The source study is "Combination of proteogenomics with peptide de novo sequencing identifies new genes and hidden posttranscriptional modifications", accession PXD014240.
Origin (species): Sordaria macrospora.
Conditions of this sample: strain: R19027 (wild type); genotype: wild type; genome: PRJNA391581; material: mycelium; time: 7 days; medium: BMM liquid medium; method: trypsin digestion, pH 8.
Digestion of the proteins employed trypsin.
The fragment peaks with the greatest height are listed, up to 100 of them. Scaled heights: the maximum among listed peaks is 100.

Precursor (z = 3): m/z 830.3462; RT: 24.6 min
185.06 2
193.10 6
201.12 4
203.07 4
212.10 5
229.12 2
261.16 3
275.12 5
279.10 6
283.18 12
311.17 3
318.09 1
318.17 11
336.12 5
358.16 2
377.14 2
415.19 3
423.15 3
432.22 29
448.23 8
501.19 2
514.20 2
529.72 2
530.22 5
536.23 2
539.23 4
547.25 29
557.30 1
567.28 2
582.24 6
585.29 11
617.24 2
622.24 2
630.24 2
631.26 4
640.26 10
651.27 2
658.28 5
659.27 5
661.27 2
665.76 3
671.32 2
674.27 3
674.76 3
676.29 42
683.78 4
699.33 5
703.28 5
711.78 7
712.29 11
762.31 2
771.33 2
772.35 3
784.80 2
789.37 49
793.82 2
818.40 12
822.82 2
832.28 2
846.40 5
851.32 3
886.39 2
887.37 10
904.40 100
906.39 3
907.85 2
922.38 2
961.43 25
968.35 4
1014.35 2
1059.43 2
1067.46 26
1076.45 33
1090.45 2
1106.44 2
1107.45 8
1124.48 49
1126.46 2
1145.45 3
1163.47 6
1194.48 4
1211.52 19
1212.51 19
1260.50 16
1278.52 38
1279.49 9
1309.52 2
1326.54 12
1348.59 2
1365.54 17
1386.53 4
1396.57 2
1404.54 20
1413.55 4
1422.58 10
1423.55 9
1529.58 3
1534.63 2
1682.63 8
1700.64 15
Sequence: GPGVHHNFDDSDSGYDLEDNGNK
ID confidence: 99%
Other candidates: none
Theoretical neutral mass: 2488.0163 Da; Bond coverage: 19 of 22; Protein: Protein phosphatase 2C homolog 2 (SMACR_06516, A0A8S8ZGC1); Protein positions: 329-351; Species: Sordaria macrospora; Neutral mass: 2488.017 Da; Order not fixed by the main ion series: G1-G3, N22-K23
Ion assignments: int(DS-H2O) 185.06 | int(DL-CO) 201.12 | int(DS) 203.07 | b3 212.10 | int(DL) 229.12 | y2 261.16 | int(HH) 275.12 | int(YD) 279.10 | a4 283.18 | b4 311.17 | int(DDS) 318.09 | y3 318.17 | int(GYD) 336.12 | int(DLE) 358.16 | y4-NH3 415.19 | int(DSGY) 423.15 | y4 432.22 | b5 448.23 | int(HNFD) 514.20 | b10-H2O++ 529.72 | y5-NH3 530.22 | int(HHNF) 536.23 | y5 547.25 | a6 557.30 | b6-H2O 567.28 | b11++ 582.24 | b6 585.29 | b12-NH3++ 631.26 | y6-H2O 658.28 | y6-NH3 659.27 | b13-H2O++ 674.27 | b13-NH3++ 674.76 | y6 676.29 | b7 699.33 | b14-NH3++ 703.28 | b14++ 711.78 | y7-NH3 772.35 | b15-NH3++ 784.80 | y7 789.37 | a8 818.40 | b8 846.40 | y8-H2O 886.39 | y8-NH3 887.37 | y8 904.40 | b9 961.43 | b10-NH3 1059.43 | y9 1067.46 | b10 1076.45 | b21-NH3++ 1106.44 | y10-NH3 1107.45 | y10 1124.48 | b11 1163.47 | y11-NH3 1194.48 | y11 1211.52 | b12-H2O 1260.50 | b12 1278.52 | y12-NH3 1309.52 | y12 1326.54 | b13 1365.54 | b14-H2O 1404.54 | y13 1413.55 | b14 1422.58 | b16-H2O 1682.63 | b16 1700.64